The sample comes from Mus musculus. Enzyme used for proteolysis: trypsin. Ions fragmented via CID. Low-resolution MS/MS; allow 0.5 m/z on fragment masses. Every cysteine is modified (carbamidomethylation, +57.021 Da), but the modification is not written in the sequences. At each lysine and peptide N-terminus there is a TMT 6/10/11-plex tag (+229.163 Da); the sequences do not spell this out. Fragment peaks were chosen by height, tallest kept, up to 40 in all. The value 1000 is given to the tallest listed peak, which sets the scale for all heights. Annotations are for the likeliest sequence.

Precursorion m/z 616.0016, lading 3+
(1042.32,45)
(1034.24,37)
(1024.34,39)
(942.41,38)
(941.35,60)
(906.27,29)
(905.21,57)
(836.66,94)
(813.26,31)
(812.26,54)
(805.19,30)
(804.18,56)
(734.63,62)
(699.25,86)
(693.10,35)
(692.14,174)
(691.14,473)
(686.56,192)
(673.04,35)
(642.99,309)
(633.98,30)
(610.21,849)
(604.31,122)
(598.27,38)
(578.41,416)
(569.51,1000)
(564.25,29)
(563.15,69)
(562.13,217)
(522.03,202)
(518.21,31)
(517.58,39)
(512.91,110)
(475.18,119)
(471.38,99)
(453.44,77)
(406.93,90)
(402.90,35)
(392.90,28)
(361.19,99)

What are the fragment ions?
y2 +WR = 361.19, y3 +N = 475.18, y4 +S = 562.13, y5 +E = 691.14, y6 +I = 804.18, y7 +T = 905.21, y8 +E = 1034.24, y8²⁺ = 517.58, b4 = 699.25, b5 +I = 812.26, b6 +E = 941.35, b6²⁺ = 471.38, b7 +T = 1042.32, b7²⁺ = 522.03, b8²⁺ +I = 578.41, b9²⁺ +E = 642.99, b12²⁺ +SNW = 836.66, y5-H2O = 673.04, b7-H2O²⁺ = 512.91, b8-H2O²⁺ = 569.51, b10²⁺ or y11-H2O²⁺ = 686.56, p-H2O³⁺ = 610.21, y4 isotope = 563.15, y5 isotope = 692.14, y6 isotope = 805.19, b5 isotope = 813.26, y7 isotope = 906.27, b6 isotope = 942.41

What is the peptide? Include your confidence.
{"IIQDIETIESNWR": 0.99}

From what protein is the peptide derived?
F-box/WD repeat-containing protein 1A (Btrc, Q3ULA2), residues 275 to 287 (not unique: other genes encoding it, 1).

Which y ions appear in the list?
y2, y3, y4, y5, y6, y7 and y8.

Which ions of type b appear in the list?
b4, b5, b6, b7, b8, b9 and b12.